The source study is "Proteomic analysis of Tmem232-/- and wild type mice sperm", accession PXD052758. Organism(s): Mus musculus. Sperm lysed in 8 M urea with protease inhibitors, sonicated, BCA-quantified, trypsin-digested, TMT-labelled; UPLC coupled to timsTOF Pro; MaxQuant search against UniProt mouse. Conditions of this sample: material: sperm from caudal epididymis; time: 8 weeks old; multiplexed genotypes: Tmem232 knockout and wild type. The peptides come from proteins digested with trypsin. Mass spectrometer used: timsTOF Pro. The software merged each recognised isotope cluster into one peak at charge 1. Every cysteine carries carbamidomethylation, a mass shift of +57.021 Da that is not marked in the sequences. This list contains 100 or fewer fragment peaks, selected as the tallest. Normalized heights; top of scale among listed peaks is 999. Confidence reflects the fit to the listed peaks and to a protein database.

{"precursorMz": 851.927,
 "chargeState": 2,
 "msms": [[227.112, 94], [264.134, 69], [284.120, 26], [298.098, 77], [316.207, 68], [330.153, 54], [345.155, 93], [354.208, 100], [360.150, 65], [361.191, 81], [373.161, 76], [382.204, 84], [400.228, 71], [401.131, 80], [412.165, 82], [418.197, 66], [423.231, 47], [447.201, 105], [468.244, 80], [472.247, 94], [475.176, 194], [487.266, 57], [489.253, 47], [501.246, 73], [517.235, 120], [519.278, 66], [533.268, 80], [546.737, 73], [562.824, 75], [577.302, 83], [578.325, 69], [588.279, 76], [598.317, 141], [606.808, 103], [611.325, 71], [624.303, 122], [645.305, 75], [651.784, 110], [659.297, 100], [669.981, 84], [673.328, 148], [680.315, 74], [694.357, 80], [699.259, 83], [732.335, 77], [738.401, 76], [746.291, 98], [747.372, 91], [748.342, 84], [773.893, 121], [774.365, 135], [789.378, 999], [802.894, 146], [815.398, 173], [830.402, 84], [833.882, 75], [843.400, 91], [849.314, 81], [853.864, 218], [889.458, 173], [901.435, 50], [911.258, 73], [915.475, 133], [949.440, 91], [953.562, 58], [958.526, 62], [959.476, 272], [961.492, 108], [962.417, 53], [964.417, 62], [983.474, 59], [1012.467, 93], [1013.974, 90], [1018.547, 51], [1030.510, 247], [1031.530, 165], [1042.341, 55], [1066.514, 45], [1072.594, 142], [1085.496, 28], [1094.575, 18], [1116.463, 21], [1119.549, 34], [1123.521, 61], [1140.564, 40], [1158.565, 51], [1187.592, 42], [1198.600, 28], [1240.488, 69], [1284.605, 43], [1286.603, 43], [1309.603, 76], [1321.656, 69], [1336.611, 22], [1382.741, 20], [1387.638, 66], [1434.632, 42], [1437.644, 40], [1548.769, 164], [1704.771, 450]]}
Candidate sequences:
* VGPQYQAAVPDFDPAK: high, 99%
Modified residues: none
Calculated monoisotopic mass: 1701.8362 Da
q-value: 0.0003
Source protein: REST corepressor 1 (Rcor1, Q8CFE3)
Observed mass: 1701.839 Da
Order not fixed by the main ion series: V1-G2, P3-Q4, P10-D11, F12-K16
Peaks accounted for: y5 577.302 | y7 789.378 | y9 959.476 | y10 1030.510 | y11 1158.565 | y12 1321.656 | y14²⁺ 773.893 | b4 382.204 | b6 673.328 | b8 815.398 | y11-H2O 1140.564 | prec-NH3²⁺ 843.400 | DPA internal 284.120 | PQYQ internal 517.235 | PQYQA internal 588.279